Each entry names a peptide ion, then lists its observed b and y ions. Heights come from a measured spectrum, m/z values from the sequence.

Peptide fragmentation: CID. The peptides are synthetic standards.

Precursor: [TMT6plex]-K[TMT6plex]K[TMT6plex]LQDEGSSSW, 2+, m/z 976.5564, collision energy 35
(650.93 1.000) "b5++"
(715.45 0.250) "b6++"
(874.51 0.170) "b10++"
(787.48 0.130) "b8++"
(831.00 0.110) "b9++"
(944.69 0.100) "b2"
(743.96 0.090) "b7++"
(1300.86 0.090) "b5"
(587.43 0.060) "b1"
(652.26 0.050) "y6"
(1057.77 0.040) "b3"
(1365.68 0.040) "y10"
(1185.83 0.030) "b4"

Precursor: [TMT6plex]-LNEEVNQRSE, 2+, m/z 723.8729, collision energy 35
(606.83 1.000) "b8++"
(814.45 0.650) "b5"
(1104.49 0.590) "y9"
(586.34 0.560) "b3"
(861.41 0.470) "y7"
(650.35 0.460) "b9++"
(928.49 0.440) "b6"
(732.36 0.430) "y6"
(990.45 0.320) "y8"
(343.25 0.230) "b1"
(633.30 0.230) "y5"
(457.30 0.210) "b2"
(1056.55 0.210) "b7"
(519.25 0.100) "y4"
(391.19 0.070) "y3"
(235.09 0.030) "y2"
(366.69 0.020) "y6++"

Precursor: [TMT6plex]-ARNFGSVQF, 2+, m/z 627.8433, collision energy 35
(545.30 1.000) "b8++"
(961.54 0.180) "b7"
(481.27 0.160) "b7++"
(431.74 0.090) "b6++"
(862.47 0.050) "b6"
(537.27 0.040) "y5"
(1089.60 0.030) "b8"
(294.14 0.020) "y2"
(388.22 0.020) "b5++"
(457.31 0.020) "b2"
(571.35 0.020) "b3"
(775.44 0.020) "b5"
(359.71 0.010) "b4++"
(718.42 0.010) "b4"
(954.48 0.010) "y8"

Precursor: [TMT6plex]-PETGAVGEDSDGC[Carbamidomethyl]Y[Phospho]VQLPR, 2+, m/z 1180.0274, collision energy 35
(1072.46 1.000) "y8"
(1287.59 0.740) "b11"
(1085.53 0.580) "b9"
(1274.52 0.360) "y10"
(784.44 0.170) "b6"
(685.37 0.150) "b5"
(970.50 0.140) "b8"
(1575.61 0.090) "y13"
(557.31 0.080) "b3"
(1389.55 0.070) "y11"
(456.27 0.060) "b2"
(614.33 0.050) "b4"
(1015.44 0.050) "y7"
(837.85 0.040) "y14++"
(841.46 0.040) "b7"
(873.36 0.040) "y15++"
(1016.92 0.040) "y18++"
(1674.68 0.040) "y14"
(1802.74 0.040) "y16"
(513.31 0.030) "y4"
(788.31 0.030) "y13++"
(855.41 0.030) "y6"
(901.87 0.030) "y16++"
(1344.61 0.030) "b12"
(1504.64 0.030) "b13"
(1903.79 0.030) "y17"
(759.80 0.020) "y12++"
(1187.49 0.020) "y9"
(1518.59 0.020) "y12"
(1745.72 0.020) "y15"
(385.26 0.010) "y3"
(612.38 0.010) "y5"
(952.40 0.010) "y17++"
(1747.67 0.010) "b14"
(1846.74 0.010) "b15"
(1974.80 0.010) "b16"

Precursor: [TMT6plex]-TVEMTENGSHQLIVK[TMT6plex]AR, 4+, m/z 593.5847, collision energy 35
(726.44 1.000) "y11++"
(669.41 0.720) "y10++"
(559.33 0.600) "b3"
(484.63 0.560) "y11+++"
(791.42 0.460) "b5"
(690.37 0.440) "b4"
(561.32 0.390) "y13+++"
(528.86 0.310) "y7++"
(841.48 0.280) "y13++"
(640.90 0.270) "y9++"
(790.96 0.250) "y12++"
(733.07 0.240) "b16+++"
(920.46 0.240) "b6"
(464.83 0.230) "y6++"
(398.59 0.210) "y8+++"
(446.61 0.200) "y10+++"
(702.48 0.150) "y4"
(709.39 0.130) "b15+++"
(722.34 0.130) "b11++"
(430.29 0.120) "b2"
(527.64 0.120) "y12+++"
(408.29 0.090) "y5++"
(427.60 0.080) "y9+++"
(658.31 0.080) "b10++"
(778.88 0.080) "b12++"
(351.74 0.070) "y4++"
(815.57 0.070) "y5"
(648.02 0.060) "y15+++"
(597.39 0.050) "y8++"
(605.00 0.050) "y14+++"
(681.04 0.050) "y16+++"
(835.42 0.050) "b13++"
(928.65 0.050) "y6"
(331.22 0.040) "b1"
(603.41 0.040) "y3"
(175.12 0.030) "y1"
(907.00 0.030) "y14++"
(1034.50 0.030) "b7"
(246.16 0.020) "y2"
(971.52 0.020) "y15++"
(1056.71 0.020) "y7"
(1091.52 0.020) "b8"
(1178.56 0.020) "b9"
(352.91 0.010) "y7+++"
(1021.06 0.010) "y16++"

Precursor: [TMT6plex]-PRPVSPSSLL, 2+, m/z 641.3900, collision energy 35
(575.84 1.000) "b9++"
(519.30 0.590) "b8++"
(1037.59 0.140) "b8"
(475.78 0.110) "b7++"
(766.48 0.100) "b5"
(516.30 0.070) "y5"
(950.56 0.070) "b7"
(679.45 0.050) "b4"
(483.32 0.040) "b2"
(603.33 0.040) "y6"
(1150.68 0.030) "b9"
(245.19 0.020) "y2"
(383.74 0.020) "b5++"
(432.27 0.020) "b6++"
(799.46 0.020) "y8"

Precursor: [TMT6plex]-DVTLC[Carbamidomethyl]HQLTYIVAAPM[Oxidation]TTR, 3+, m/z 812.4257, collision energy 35
(872.47 1.000) "b13++"
(787.42 0.850) "b11++"
(836.95 0.770) "b12++"
(542.28 0.690) "b7++"
(730.87 0.590) "b10++"
(598.82 0.530) "b8++"
(907.99 0.530) "b14++"
(763.38 0.520) "y7"
(862.45 0.500) "y8"
(621.30 0.470) "y5"
(692.34 0.460) "y6"
(649.34 0.370) "b9++"
(975.53 0.320) "y9"
(1138.59 0.200) "y10"
(1239.64 0.170) "y11"
(818.43 0.140) "b5"
(955.49 0.120) "b6"
(478.25 0.090) "b6++"
(658.40 0.080) "b4"
(956.51 0.080) "b15++"
(1352.72 0.060) "y12"
(345.20 0.040) "b1"
(740.90 0.040) "y13++"
(377.21 0.030) "y3"
(488.27 0.030) "y9++"
(545.31 0.030) "b3"
(620.32 0.030) "y11++"
(676.87 0.030) "y12++"
(1083.55 0.030) "b7"
(444.27 0.020) "b2"
(889.44 0.020) "y15++"
(945.98 0.020) "y16++"
(996.51 0.020) "y17++"
(1080.56 0.020) "b17++"
(1131.08 0.020) "b18++"
(1196.63 0.020) "b8"
(524.25 0.010) "y4"
(569.80 0.010) "y10++"
(1030.03 0.010) "b16++"
(1046.04 0.010) "y18++"
(1480.78 0.010) "y13"

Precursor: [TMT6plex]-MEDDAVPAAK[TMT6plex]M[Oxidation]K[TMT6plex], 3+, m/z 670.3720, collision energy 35
(560.35 1.000) "y6++"
(720.31 1.000) "b4"
(890.41 1.000) "b6"
(605.28 0.667) "b3"
(645.40 0.333) "y8++"
(702.92 0.333) "y9++"
(743.90 0.333) "b10++"
(791.34 0.333) "b5"

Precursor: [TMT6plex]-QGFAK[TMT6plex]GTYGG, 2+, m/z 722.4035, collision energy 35
(656.38 1.000) "b8++"
(574.85 0.850) "b7++"
(1086.58 0.690) "y9"
(684.89 0.550) "b9++"
(495.81 0.530) "b5++"
(358.23 0.340) "b1"
(882.49 0.270) "y7"
(562.32 0.260) "b3"
(811.45 0.260) "y6"
(633.36 0.250) "b4"
(524.32 0.230) "b6++"
(415.25 0.140) "b2"
(1029.56 0.130) "y8"
(990.61 0.040) "b5"
(1047.64 0.030) "b6"
(543.79 0.010) "y9++"
(1148.68 0.010) "b7"

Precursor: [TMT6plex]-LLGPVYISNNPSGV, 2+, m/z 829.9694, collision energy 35
(1300.75 1.000) "b10"
(985.63 0.844) "b7"
(674.31 0.583) "y7"
(709.48 0.573) "b5"
(359.19 0.500) "y4"
(787.39 0.479) "y8"
(872.54 0.469) "b6"
(950.46 0.396) "y9"
(456.34 0.198) "b2"
(343.25 0.167) "b1"
(1186.70 0.146) "b9"
(1203.60 0.146) "y12"
(513.36 0.125) "b3"
(1072.66 0.115) "b8"
(587.28 0.104) "y6"
(473.24 0.083) "y5"
(1316.68 0.042) "y13"
(1146.58 0.031) "y11"
(262.14 0.021) "y3"
(610.41 0.010) "b4"
(1484.83 0.010) "b12"

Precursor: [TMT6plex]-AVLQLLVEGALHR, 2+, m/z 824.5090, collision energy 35
(781.43 1.000) "y7"
(553.32 0.608) "y5"
(754.50 0.495) "b5"
(1248.74 0.474) "y11"
(641.42 0.464) "b4"
(1007.60 0.423) "y9"
(1095.70 0.423) "b8"
(682.36 0.412) "y6"
(867.59 0.412) "b6"
(400.28 0.402) "b2"
(894.52 0.381) "y8"
(1135.66 0.340) "y10"
(301.21 0.268) "b1"
(513.36 0.237) "b3"
(966.65 0.237) "b7"
(1336.84 0.217) "b11"
(1347.81 0.217) "y12"
(1473.90 0.217) "b12"
(1223.76 0.196) "b10"
(447.76 0.175) "y8++"
(674.41 0.103) "y12++"
(737.45 0.103) "b12++"
(1152.72 0.072) "b9"
(496.30 0.062) "y4"
(425.26 0.052) "y3"
(504.30 0.041) "y9++"
(568.33 0.041) "y10++"
(624.87 0.041) "y11++"
(312.18 0.031) "y2"
(341.69 0.021) "y6++"

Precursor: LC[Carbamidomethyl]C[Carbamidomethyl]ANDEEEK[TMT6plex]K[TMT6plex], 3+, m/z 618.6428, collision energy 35
(790.90 1.000) "y9++"
(710.89 0.240) "y8++"
(675.37 0.190) "y7++"
(274.12 0.090) "b2"
(376.28 0.070) "y1"
(367.27 0.050) "y2++"
(434.15 0.040) "b3"
(505.19 0.030) "b4"
(739.83 0.030) "b10++"
(734.26 0.020) "b6"
(870.92 0.010) "y10++"

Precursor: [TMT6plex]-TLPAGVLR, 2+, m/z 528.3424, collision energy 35
(612.39 1.000) "b4"
(768.48 0.900) "b6"
(444.30 0.540) "b2"
(881.57 0.510) "b7"
(669.41 0.460) "b5"
(725.47 0.420) "y7"
(331.22 0.330) "b1"
(175.12 0.230) "y1"
(288.20 0.040) "y2"
(515.33 0.020) "y5"